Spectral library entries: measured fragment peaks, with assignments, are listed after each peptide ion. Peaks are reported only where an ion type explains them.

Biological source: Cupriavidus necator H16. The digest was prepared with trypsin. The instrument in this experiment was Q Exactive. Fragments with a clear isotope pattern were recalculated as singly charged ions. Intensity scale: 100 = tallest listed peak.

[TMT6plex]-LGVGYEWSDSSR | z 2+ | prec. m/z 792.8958
112.088; 5 immonium R-NH3
136.077; 11 immonium Y
158.093; 9 y1-NH3
159.093; 14 immonium W
175.120; 23 y1
230.172; 66 tag ion
245.126; 5 y2-NH3
315.261; 14 a1
331.174; 3 y3-H2O
332.159; 3 y3-NH3
343.256; 16 b1
349.185; 38 y3
400.278; 15 b2
471.352; 9 a3
499.347; 9 b3
556.368; 8 b4
691.435; 3 a5
719.433; 7 b5
737.324; 9 y6
820.481; 4 a6
848.474; 18 b6
1006.559; 3 a7
1034.549; 3 b7
1086.451; 8 y9
1185.517; 3 y10
1236.612; 8 b9
1242.541; 17 y11
1584.791; 100 precursor
Chance of being right: 0.99

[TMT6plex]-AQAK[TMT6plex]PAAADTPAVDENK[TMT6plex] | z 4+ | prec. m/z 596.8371
101.072; 14 immonium Q
230.172; 100 tag ion
376.277; 72 y1
490.321; 21 y2
619.363; 12 y3
734.389; 25 y4
857.565; 28 b4
1025.654; 11 b6
1096.692; 24 b7
1167.730; 10 b8
1282.755; 82 b9
1365.790; 21 b10-H2O
1383.803; 35 b10
1551.896; 13 b12
Chance of being right: 0.90

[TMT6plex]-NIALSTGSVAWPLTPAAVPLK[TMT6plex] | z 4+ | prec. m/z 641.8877
141.103; 6 int PA-CO
159.093; 26 immonium W
169.098; 13 int PA
183.150; 21 int PL-CO
211.146; 17 int PL
230.172; 25 tag ion
240.136; 19 int PAA
294.183; 7 int PLT-H2O
312.194; 12 int PLT
339.204; 6 int PAAV
341.182; 6 int TPAA
344.215; 5 b1
376.278; 54 y1
457.300; 10 b2
489.362; 24 y2
528.337; 23 b3
586.415; 100 y3
685.484; 5 y4
710.445; 6 b5-H2O
728.453; 10 b5
886.521; 5 b7
924.613; 10 y7
955.548; 21 b8-H2O
973.554; 13 b8
1143.662; 17 b10
1329.733; 4 b11
Chance of being right: 0.99

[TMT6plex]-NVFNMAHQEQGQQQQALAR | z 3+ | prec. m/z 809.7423
101.072; 10 immonium Q
104.054; 12 immonium M
110.072; 100 immonium H
120.082; 5 immonium F
175.120; 23 y1
230.172; 21 tag ion
240.099; 7 int QE-H2O
246.158; 8 y2
258.110; 4 int QE
266.126; 10 int HQ
344.215; 12 b1
359.242; 6 y3
415.289; 6 a2
430.280; 8 y4
443.284; 18 b2
558.338; 5 y5
590.352; 18 b3
676.399; 5 a4
686.399; 9 y6
704.396; 67 b4
807.446; 10 a5
814.456; 10 y7
835.436; 54 b5
878.478; 8 a6
906.473; 72 b6
942.515; 6 y8
999.537; 32 y9
1015.538; 12 a7
1043.534; 21 b7
1110.571; 11 y10-NH3
1127.596; 21 y10
1143.599; 4 a8
1171.593; 25 b8
1238.618; 9 y11-H2O
1256.638; 30 y11
1300.634; 17 b9
1367.674; 13 y12-NH3
1384.697; 22 y12
1428.693; 7 b10
1485.718; 12 b11
1521.754; 5 y13
1596.749; 4 b12-NH3
Chance of being right: 0.99

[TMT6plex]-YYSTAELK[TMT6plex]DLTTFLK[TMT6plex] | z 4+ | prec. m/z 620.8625
102.056; 10 immonium E
120.082; 72 immonium F
136.076; 13 immonium Y
173.093; 6 int TA
201.088; 5 int AE
230.171; 51 tag ion
365.240; 5 a1
376.278; 93 y1
393.235; 15 b1
473.294; 13 int K[TMT6plex]D
489.362; 66 y2
556.299; 15 b2
586.378; 17 int LK[TMT6plex]D
625.321; 9 b3-H2O
636.430; 31 y3
643.331; 13 b3
715.421; 11 int ELK[TMT6plex]D
726.368; 21 b4-H2O
737.479; 16 y4
744.379; 18 b4
815.416; 17 b5
838.525; 11 y5
944.460; 21 b6
1414.804; 17 b8
1529.830; 100 b9
1642.914; 14 b10
1725.953; 11 b11-H2O
1743.960; 7 b11
1826.996; 17 b12-H2O
Chance of being right: 0.99